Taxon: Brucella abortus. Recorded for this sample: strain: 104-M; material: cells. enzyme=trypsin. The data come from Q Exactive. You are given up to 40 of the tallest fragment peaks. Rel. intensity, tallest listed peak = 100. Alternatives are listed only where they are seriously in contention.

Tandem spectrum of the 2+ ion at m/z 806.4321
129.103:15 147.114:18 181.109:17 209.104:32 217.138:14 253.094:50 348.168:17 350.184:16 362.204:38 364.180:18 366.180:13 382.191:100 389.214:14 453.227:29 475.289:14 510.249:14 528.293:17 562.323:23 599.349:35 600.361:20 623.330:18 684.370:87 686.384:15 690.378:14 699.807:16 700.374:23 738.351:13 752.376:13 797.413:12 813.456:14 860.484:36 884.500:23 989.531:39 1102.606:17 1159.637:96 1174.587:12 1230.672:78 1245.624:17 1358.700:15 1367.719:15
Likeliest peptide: MLHAGLEGIQSIGSAK (near certain)
Modifications: none
Calculated mass: 1610.8450 Da
Error: +2.9 ppm
Intensity explained: 69%
Backbone bonds with an ion: 11 of 15
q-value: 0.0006
Protein: DhaL domain-containing protein (BruAb1_1615, Q57BP8)
Residues: 109-124
Neutral mass: 1610.850 Da
Cleavage: one end was not made by the enzyme
Ions assigned: 129.103 = y1-H2O, 147.114 = y1, 181.109 = internal HA-CO, 209.104 = internal HA, 217.138 = a2, 362.204 = y4, 364.180 = b3-H2O, 382.191 = b3, 453.227 = b4, 475.289 = y5, 510.249 = b5, 562.323 = y6, 623.330 = b6, 684.370 = y14²⁺, 690.378 = y7, 752.376 = b7, 860.484 = y9, 989.531 = y10, 1102.606 = y11, 1159.637 = y12, 1230.672 = y13, 1367.719 = y14